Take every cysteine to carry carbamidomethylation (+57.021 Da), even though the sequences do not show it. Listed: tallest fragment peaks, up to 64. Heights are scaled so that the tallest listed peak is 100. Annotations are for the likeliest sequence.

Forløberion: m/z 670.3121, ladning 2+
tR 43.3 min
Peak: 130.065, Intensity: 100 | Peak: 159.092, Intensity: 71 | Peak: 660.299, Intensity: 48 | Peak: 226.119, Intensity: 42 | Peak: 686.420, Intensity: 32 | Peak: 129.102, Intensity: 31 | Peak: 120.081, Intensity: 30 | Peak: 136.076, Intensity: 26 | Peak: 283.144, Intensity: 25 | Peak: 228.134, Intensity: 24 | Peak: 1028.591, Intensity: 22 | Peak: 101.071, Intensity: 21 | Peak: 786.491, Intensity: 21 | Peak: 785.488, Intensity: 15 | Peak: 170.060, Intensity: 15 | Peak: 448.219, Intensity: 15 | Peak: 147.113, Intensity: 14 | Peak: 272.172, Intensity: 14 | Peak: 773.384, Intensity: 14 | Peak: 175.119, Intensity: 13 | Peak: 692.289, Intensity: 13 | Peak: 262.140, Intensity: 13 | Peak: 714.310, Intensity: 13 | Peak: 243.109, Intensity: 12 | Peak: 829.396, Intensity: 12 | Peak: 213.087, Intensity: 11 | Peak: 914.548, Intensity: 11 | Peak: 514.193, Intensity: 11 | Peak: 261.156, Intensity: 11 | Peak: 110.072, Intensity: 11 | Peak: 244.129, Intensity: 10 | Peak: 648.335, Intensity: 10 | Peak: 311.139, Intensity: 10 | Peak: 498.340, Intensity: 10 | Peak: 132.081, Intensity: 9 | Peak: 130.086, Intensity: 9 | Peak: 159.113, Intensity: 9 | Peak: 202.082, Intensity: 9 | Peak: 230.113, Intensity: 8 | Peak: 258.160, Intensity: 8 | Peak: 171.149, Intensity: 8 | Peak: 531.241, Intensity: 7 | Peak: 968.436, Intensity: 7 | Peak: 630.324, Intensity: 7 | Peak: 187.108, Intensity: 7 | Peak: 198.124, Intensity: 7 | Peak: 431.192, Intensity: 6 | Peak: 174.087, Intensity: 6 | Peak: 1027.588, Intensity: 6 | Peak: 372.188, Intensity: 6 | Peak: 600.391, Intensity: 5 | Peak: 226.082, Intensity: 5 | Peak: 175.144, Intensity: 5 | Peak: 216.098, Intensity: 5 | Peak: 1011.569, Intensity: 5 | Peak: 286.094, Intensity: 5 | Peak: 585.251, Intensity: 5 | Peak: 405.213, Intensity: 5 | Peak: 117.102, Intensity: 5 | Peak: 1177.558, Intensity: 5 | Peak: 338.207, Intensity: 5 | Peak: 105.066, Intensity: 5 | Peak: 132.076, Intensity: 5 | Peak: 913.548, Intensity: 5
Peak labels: none
Interpretation: none found

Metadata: Proteolytic enzyme: trypsin. For these measurements the instrument was Q Exactive HF-X.